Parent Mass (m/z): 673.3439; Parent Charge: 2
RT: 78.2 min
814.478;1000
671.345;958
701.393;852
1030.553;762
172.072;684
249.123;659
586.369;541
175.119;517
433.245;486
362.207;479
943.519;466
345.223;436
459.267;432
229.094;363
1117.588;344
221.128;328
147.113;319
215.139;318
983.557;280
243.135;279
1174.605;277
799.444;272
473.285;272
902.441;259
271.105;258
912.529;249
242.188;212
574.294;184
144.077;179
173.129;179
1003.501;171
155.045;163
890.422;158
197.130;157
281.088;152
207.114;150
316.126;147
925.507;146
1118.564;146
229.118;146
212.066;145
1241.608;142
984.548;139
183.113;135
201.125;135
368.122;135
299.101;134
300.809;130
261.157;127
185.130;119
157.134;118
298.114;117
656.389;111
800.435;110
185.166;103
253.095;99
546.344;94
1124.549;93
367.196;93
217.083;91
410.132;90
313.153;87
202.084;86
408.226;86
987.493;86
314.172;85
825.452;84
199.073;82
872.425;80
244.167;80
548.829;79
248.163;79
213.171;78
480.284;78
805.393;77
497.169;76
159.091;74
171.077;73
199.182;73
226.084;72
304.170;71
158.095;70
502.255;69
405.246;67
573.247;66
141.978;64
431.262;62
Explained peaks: 175.119 [y1], 345.223 [y3], 473.285 [y4], 586.369 [y5], 701.393 [y6], 814.478 [y7], 943.519 [y8], 1030.553 [y9], 1117.588 [y10], 1174.605 [y11], 172.072 [b2], 229.094 [b3], 316.126 [b4], 158.095 [y1-NH3], 925.507 [y8-H2O], 155.045 [b2-NH3], 212.066 [b3-NH3], 298.114 [b4-H2O], 299.101 [b4-NH3], 144.077 [a2], 199.073 [int(SE-H2O)], 201.125 [int(LD-CO)], 202.084 [int(GGS)], 215.139 [int(EL-CO)], 217.083 [int(SE)], 229.118 [int(LD)], 243.135 [int(EL)]
Potential peptides: {"NGGSSELDLQGIR": "highly likely"}
Modified residues: none | Elemental formula: C54H92N18O22 | Calculated monoisotopic mass: 1344.6634 Da | Mass error: +7.3 ppm | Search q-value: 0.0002 | Precursor neutral mass: 1344.673 Da | Stretches of unproven order: N1-G2, G11-I12

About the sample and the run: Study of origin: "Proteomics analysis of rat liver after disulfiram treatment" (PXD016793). This one is from Rattus norvegicus. Sample conditions: strain: Sprague-Dawley; material: liver; treatment: none (standard diet alone); dose: 0 mg/kg body weight; medium: standard diet; time: 12 weeks. Proteins were digested with trypsin. MS/MS on Q Exactive, fragmentation by HCD.